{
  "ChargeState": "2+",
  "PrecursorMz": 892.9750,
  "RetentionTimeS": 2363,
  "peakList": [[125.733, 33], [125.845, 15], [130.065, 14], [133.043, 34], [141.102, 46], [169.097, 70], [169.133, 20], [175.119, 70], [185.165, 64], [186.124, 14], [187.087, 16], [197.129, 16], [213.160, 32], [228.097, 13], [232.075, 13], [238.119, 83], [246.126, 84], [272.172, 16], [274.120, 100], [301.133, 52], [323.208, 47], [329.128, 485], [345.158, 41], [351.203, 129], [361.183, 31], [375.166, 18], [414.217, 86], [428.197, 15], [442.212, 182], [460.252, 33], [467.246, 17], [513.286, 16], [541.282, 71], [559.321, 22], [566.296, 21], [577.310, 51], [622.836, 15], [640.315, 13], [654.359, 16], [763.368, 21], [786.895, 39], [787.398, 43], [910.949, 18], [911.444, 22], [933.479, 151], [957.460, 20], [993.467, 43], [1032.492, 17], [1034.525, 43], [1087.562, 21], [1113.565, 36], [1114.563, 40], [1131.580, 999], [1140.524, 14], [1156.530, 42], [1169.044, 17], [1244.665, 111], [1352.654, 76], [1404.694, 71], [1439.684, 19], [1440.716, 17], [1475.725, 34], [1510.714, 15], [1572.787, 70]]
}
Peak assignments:
1131.580,y10+
329.128,internal-PAC[Carbamidomethyl]
442.212,internal-IPAC[Carbamidomethyl]
933.479,y8+
1244.665,y11+
1404.694,y12+
541.282,b5+
1572.787,y14+
169.097,internal-PA
175.119,y1+
185.165,a2+
141.102,internal-PA-CO
787.398,y14++ isotope
1034.525,y9+
1114.563,y10-NH3+
786.895,y14++
1113.565,y10-H2O+
1475.725,y13+
133.043,imm C(cam)
460.252,y4+
213.160,b2+
361.183,y3+
559.321,y5+
566.296,y10++
375.166,internal-PNY
467.246,y8++
654.359,b6+
513.286,a5+
622.836,y11++
640.315,internal-PAC[Carbamidomethyl]LPT
232.075,internal-AC[Carbamidomethyl]
Peptide: VIPAC[Carbamidomethyl]LPTPNYVVADR
Reliability: 0.99
Theoretical neutral mass: 1783.9291 Da
Share of listed intensity explained: 71%
Bond coverage: 11 of 15
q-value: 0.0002
Order taken from the database: V1-I2, P9-Y11, A14-D15
Apparently also in the isolation window: SWASPVYTEADGTFPR, 2+, precursor 892.42. Ions: y2+ 272.172, b2+ 274.120, b3+ 345.158, y5+ 577.310, y9+ 993.467, y10+ 1156.530, y12+ 1352.654, y13+ 1439.684, y14+ 1510.714

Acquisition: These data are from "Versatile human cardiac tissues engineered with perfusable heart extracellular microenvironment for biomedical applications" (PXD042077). The origin of the sample is Sus scrofa domesticus. Protease: trypsin. Mass spectrometer Q Exactive HF, fragmentation HCD.